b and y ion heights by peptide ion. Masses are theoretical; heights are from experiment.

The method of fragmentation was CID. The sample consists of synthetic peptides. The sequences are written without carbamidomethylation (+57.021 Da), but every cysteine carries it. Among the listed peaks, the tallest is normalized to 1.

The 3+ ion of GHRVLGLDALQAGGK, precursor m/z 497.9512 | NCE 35
(147.113, 0.036) y1
(166.600, 0.005) y4++
(176.098, 0.009) b3++
(195.088, 0.041) b2
(204.134, 0.019) y2
(230.629, 0.016) y5++
(261.156, 0.077) y3
(282.174, 0.146) b5++
(287.171, 0.054) y6++
(310.685, 0.057) b6++
(322.690, 0.045) y7++
(332.193, 0.147) y4
(351.189, 0.053) b3
(367.227, 0.461) b7++
(380.203, 0.041) y8++
(424.741, 0.624) b8++
(450.257, 0.071) b4
(460.251, 1.000) y5
(460.259, 1.000) b9++
(465.256, 0.037) y10++
(516.801, 0.200) b10++
(563.341, 0.105) b5
(573.336, 0.403) y6
(580.830, 0.151) b11++
(616.349, 0.129) b12++
(620.363, 0.123) b6
(644.373, 0.355) y7
(649.383, 0.224) y13++
(673.370, 0.093) b14++
(717.912, 0.023) y14++
(733.447, 0.164) b7
(759.400, 0.380) y8
(848.474, 0.069) b8
(872.484, 0.013) y9
(919.511, 0.053) b9
(929.505, 0.094) y10
(1032.595, 0.013) b10
(1042.589, 0.002) y11
(1160.653, 0.001) b11

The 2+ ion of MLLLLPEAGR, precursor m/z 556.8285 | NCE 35
(175.119, 0.005) y1
(232.140, 0.007) y2
(245.132, 0.122) b2
(265.140, 0.001) y5++
(303.178, 0.013) y3
(321.682, 0.005) y6++
(358.216, 0.199) b3
(378.224, 0.002) y7++
(432.220, 0.009) y4
(434.766, 0.065) y8++
(471.300, 0.309) b4
(491.308, 0.020) y9++
(529.273, 1.000) y5
(584.384, 0.594) b5
(642.357, 0.363) y6
(681.437, 0.009) b6
(755.441, 0.228) y7
(810.479, 0.004) b7
(868.525, 0.224) y8
(881.516, 0.008) b8
(938.538, 0.005) b9
(981.609, 0.007) y9

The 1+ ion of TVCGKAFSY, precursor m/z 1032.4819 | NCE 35
(361.154, 0.052) b3
(416.182, 0.019) y3
(418.175, 0.048) b4
(487.219, 0.010) y4
(546.270, 0.262) b5
(615.314, 0.073) y5
(617.308, 0.533) b6
(672.335, 0.166) y6
(764.376, 1.000) b7
(832.366, 0.564) y7
(851.408, 0.712) b8
(931.434, 0.004) y8

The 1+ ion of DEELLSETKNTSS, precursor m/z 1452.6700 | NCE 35
(408.173, 0.002) y4
(487.203, 0.061) b4
(536.267, 0.105) y5
(600.288, 0.085) b5
(637.315, 0.285) y6
(687.320, 0.056) b6
(766.358, 0.097) y7
(816.362, 0.070) b7
(853.390, 0.260) y8
(917.410, 0.190) b8
(966.474, 0.110) y9
(1045.505, 0.045) b9
(1079.558, 0.167) y10
(1159.548, 0.472) b10
(1208.600, 0.143) y11
(1260.595, 0.447) b11
(1337.643, 1.000) y12
(1347.627, 0.352) b12

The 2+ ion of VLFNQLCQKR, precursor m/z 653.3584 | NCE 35
(213.160, 0.045) b2
(303.214, 0.033) y2
(352.697, 0.005) y5++
(360.228, 0.019) b3
(416.727, 0.008) y6++
(431.272, 0.063) y3
(473.748, 0.186) y7++
(474.271, 0.186) b4
(547.282, 1.000) y8++
(566.303, 0.004) b9++
(591.303, 0.261) y4
(602.330, 0.044) b5
(603.824, 0.343) y9++
(704.387, 0.235) y5
(715.414, 0.033) b6
(832.446, 0.155) y6
(875.444, 0.015) b7
(946.489, 0.192) y7
(1003.503, 0.021) b8
(1093.557, 0.193) y8
(1131.598, 0.035) b9
(1206.641, 0.003) y9

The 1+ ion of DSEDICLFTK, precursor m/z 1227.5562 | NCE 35
(395.229, 0.063) y3
(447.136, 0.041) b4
(508.313, 0.127) y4
(560.220, 0.075) b5
(668.344, 0.304) y5
(720.250, 0.114) b6
(781.428, 0.464) y6
(833.335, 0.146) b7
(896.455, 0.175) y7
(980.403, 0.156) b8
(1025.497, 0.051) y8
(1081.451, 0.177) b9
(1112.529, 1.000) y9

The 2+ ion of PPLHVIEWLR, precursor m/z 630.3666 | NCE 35
(195.113, 0.010) b2
(288.203, 0.068) y2
(308.197, 0.121) b3
(329.208, 0.018) b6++
(393.729, 0.026) b7++
(408.242, 0.011) y6++
(445.256, 0.181) b4
(474.282, 0.346) y3
(476.772, 0.350) y7++
(533.314, 0.135) y8++
(543.311, 0.081) b9++
(544.324, 0.219) b5
(581.840, 1.000) y9++
(603.325, 0.341) y4
(657.408, 0.087) b6
(716.409, 0.572) y5
(786.451, 0.244) b7
(815.477, 0.638) y6
(952.536, 0.476) y7
(972.530, 0.111) b8
(1065.620, 0.200) y8
(1085.614, 0.141) b9
(1162.673, 0.147) y9

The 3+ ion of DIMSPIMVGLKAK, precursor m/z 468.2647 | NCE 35
(147.113, 0.001) y1
(218.150, 0.001) y2
(229.118, 0.082) b2
(230.168, 0.007) y4++
(258.679, 0.001) y5++
(308.213, 0.001) y6++
(346.245, 0.001) y3
(360.159, 0.009) b3
(430.275, 0.006) y8++
(447.191, 0.003) b4
(459.329, 0.004) y4
(478.802, 0.015) y9++
(516.350, 0.002) y5
(522.318, 0.071) y10++
(587.838, 1.000) y11++
(615.419, 0.001) y6
(628.841, 0.001) b12++
(644.380, 0.001) y12++
(657.328, 0.001) b6
(746.459, 0.001) y7
(788.368, 0.001) b7
(859.543, 0.001) y8
(944.458, 0.001) b9
(956.596, 0.001) y9